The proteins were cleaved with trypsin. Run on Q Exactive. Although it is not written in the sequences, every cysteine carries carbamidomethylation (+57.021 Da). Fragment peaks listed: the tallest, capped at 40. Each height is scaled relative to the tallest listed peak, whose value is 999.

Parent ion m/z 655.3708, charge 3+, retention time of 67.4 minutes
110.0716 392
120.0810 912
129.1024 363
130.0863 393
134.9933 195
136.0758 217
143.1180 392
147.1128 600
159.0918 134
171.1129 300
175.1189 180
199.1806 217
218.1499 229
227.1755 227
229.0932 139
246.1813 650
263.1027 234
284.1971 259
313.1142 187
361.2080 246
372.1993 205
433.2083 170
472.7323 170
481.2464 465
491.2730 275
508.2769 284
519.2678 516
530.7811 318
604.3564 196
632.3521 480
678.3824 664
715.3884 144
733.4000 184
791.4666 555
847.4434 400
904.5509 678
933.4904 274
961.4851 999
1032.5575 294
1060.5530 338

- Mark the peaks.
  - 147.1128: y1
- 246.1813: y2
- 361.2080: y3
- 508.2769: y4
- 678.3824: y6
- 791.4666: y7
- 904.5509: y8
- 372.1993: b3
- 519.2678: b4
- 632.3521: b5
- 733.4000: b6
- 847.4434: b7
- 961.4851: b8
- 481.2464: b8 2+
- 1060.5530: b9
- 530.7811: b9 2+
- 129.1024: y1-H2O
- 130.0863: y1-NH3
- 715.3884: b6-H2O
- 472.7323: b8-NH3 2+
- 491.2730: a4
- 604.3564: a5
- 933.4904: a8
- 1032.5575: a9
- 143.1180: int(LG-CO)
- 171.1129: int(LG)
- 199.1806: int(LL-CO)
- 227.1755: int(LL)
- 229.0932: int(NN)
- 263.1027: int(FD)
- 284.1971: int(LLG)
- 433.2083: int(GIFD)
- 120.0810: imm(F)

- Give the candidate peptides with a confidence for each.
  RTNFLTNNVLLGIFDVK
Probability: 99%
Alternatives: none

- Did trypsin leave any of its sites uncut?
  1 left uncut: after R1.

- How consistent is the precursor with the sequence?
  Computed m/z 655.3703, giving +0.7 ppm error.